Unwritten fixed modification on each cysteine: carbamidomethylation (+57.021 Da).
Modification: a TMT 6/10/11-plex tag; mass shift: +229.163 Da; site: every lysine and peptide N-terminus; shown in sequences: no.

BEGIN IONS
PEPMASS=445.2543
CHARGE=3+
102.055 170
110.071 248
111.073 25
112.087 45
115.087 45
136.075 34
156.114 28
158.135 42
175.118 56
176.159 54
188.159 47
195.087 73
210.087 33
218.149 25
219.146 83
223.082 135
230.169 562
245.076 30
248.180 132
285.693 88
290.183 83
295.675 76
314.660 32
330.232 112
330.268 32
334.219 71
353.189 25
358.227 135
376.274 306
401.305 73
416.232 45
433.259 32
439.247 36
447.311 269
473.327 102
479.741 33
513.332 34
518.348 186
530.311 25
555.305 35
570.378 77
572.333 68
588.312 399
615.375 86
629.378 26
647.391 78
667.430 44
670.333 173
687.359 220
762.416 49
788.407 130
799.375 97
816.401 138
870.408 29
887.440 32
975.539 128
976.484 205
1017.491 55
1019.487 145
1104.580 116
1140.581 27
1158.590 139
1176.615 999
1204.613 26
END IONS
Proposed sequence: EGRDEAAK
Chance of being right: 99%
Formula: C50[13C]8H98N14[15N]2O19; Intensity explained: 40%; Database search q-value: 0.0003; Protein: 14-3-3 domain-containing protein (NEMVEDRAFT_v1g104509, A7S4S2); Protein positions: 139-146; Observed mass: 1332.741 Da
Peak labels: 102.055 -> imm. E, 112.087 -> imm. R-NH3, 230.169 -> tag ion, 376.274 -> y1, 416.232 -> b2, 439.247 -> precursor-H2O(3+), 447.311 -> y2, 479.741 -> b7(2+), 518.348 -> y3, 555.305 -> b3-NH3, 572.333 -> b3, 629.378 -> y4-H2O, 647.391 -> y4, 670.333 -> b4-NH3, 687.359 -> b4, 762.416 -> y5, 788.407 -> a5, 799.375 -> b5-NH3, 816.401 -> b5, 870.408 -> b6-NH3, 887.440 -> b6, 975.539 -> y7

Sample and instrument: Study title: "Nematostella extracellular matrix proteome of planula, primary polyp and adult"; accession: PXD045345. Sample species: Nematostella vectensis. Sample details: material: decellularized mesoglea (extracellular matrix). Digestion: trypsin. The instrument used was Q Exactive.